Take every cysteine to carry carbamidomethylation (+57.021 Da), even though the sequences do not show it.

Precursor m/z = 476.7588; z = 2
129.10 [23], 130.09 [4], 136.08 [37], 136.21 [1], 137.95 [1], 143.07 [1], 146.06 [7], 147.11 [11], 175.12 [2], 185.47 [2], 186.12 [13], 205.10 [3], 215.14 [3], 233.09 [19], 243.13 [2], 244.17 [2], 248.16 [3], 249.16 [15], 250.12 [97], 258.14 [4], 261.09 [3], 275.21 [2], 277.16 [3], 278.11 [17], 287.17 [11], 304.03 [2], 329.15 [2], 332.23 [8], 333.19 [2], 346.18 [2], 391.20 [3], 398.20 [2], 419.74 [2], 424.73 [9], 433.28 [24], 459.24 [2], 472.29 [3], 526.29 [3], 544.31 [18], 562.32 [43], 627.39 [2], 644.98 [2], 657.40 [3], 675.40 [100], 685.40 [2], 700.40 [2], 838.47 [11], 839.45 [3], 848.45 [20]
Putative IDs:
- NYIETGKK (99%)
PTMs: none; Molecular formula: C42H69N11O14; Calculated monoisotopic mass: 951.5025 Da; Precursor mass error: +0.5 ppm; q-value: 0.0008; Measured neutral mass: 951.503 Da; Termini: one end was not made by the enzyme
Assigned peaks:
| m/z | ion |
|---|---|
| 129.10 | y1-H2O |
| 130.09 | y1-NH3 |
| 136.08 | imm(Y) |
| 147.11 | y1 |
| 186.12 | int GK |
| 215.14 | int IE-CO |
| 243.13 | int IE |
| 249.16 | int YI-CO |
| 250.12 | a2 |
| 261.09 | b2-NH3 |
| 275.21 | y2 |
| 277.16 | int YI |
| 278.11 | b2 |
| 287.17 | int TGK |
| 332.23 | y3 |
| 391.20 | b3 |
| 419.74 | y7(2+) |
| 433.28 | y4 |
| 544.31 | y5-H2O |
| 562.32 | y5 |
| 675.40 | y6 |
| 838.47 | y7 |

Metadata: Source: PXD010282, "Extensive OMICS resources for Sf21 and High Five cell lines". Species listed for the study: Spodoptera frugiperda and Trichoplusia ni. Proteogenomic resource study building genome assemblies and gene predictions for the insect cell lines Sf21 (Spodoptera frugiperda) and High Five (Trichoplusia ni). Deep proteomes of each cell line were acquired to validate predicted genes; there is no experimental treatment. Experimental condition: strain: High Five; material: cells; extract: tryptic peptides, high pH reversed-phase prefractionated; method: MaxQuant Andromeda peak list, HCD FTMS. Cleavage enzyme: trypsin. Note that fragments of known charge are reported as if singly charged.